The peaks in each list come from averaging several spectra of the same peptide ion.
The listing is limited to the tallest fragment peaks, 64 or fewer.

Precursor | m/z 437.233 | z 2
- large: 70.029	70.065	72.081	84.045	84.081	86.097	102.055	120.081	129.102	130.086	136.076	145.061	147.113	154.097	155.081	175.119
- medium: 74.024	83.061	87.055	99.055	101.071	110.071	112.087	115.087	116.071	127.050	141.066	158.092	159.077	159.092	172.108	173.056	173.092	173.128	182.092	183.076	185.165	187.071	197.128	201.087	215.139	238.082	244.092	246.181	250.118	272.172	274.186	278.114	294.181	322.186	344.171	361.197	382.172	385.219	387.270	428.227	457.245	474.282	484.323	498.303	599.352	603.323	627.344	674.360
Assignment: QAAELWR (0.99)
Modifications: none; Share of listed intensity explained: 31%; Cleavages seen: 5 of 6; Order not fixed by the main ion series: Q1-A2
Annotated peaks: imm. E-H2O at 84.045, imm. L/I at 86.097, a1 at 101.071, imm. E at 102.055, imm. R-NH3 at 112.087, y1-NH3 at 158.092, imm. W at 159.092, a2 at 172.108, y1 at 175.119, b2-H2O at 182.092, b2-NH3 at 183.076, y2-NH3 at 344.171, y2 at 361.197, b4-H2O at 382.172, precursor-H2O 2+ at 428.227, y3 at 474.282, y4 at 603.323, y5 at 674.360

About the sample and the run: Organism: Escherichia coli. Which fragmentation method? HCD.